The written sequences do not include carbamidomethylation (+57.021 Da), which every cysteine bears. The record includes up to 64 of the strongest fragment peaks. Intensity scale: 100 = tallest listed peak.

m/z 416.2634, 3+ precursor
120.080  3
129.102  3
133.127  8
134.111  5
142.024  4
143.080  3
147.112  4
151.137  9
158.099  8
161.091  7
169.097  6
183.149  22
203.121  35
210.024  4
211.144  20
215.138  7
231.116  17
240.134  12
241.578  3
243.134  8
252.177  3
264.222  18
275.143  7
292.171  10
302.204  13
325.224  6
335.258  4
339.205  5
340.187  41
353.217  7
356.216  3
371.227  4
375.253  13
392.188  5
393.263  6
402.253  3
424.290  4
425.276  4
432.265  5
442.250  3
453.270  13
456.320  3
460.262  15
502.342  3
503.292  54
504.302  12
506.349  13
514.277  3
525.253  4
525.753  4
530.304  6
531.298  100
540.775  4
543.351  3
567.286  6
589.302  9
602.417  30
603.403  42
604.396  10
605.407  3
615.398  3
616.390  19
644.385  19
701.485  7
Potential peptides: {"ER[Label:13C(6)]PAAIPIEIK[Label:2H(4)]": "firm, 99%"}
Theoretical neutral mass: 1245.7690 Da
Matched intensity: 52%
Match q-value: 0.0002
From protein: Serine/threonine-protein kinase 38-like (STK38L, Q9Y2H1)
Taxon: Homo sapiens
Observed mass: 1245.768 Da
Residues whose order the peaks leave open: E1-R2, P3-A4
Peak labels: 151.14 -> y1+ | 264.22 -> y2+ | 393.26 -> y3+ | 506.35 -> y4+ | 603.40 -> y5+ | 302.20 -> y5++ | 292.17 -> b2+ | 460.26 -> b4+ | 531.30 -> b5+ | 644.39 -> b6+ | 133.13 -> y1-H2O+ | 134.11 -> y1-NH3+ | 375.25 -> y3-H2O+ | 275.14 -> b2-NH3+ | 442.25 -> b4-H2O+ | 514.28 -> b5-NH3+ | 432.27 -> a4+ | 616.39 -> a6+ | 240.13 -> internal PAA | 340.19 -> internal PIE | 353.22 -> internal PAAI | 356.22 -> internal IEI | 402.25 -> internal R[Label:13C(6)]PAA | 453.27 -> internal IPIE

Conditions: The sample was prepared from Homo sapiens. Experimental condition: strain: HEK293T; material: cells; extract: FLAG pull-down of PP7-tagged RNA. Peptides were produced with trypsin as the protease. The fragmentation method was HCD, and the measurements were made on Orbitrap Fusion.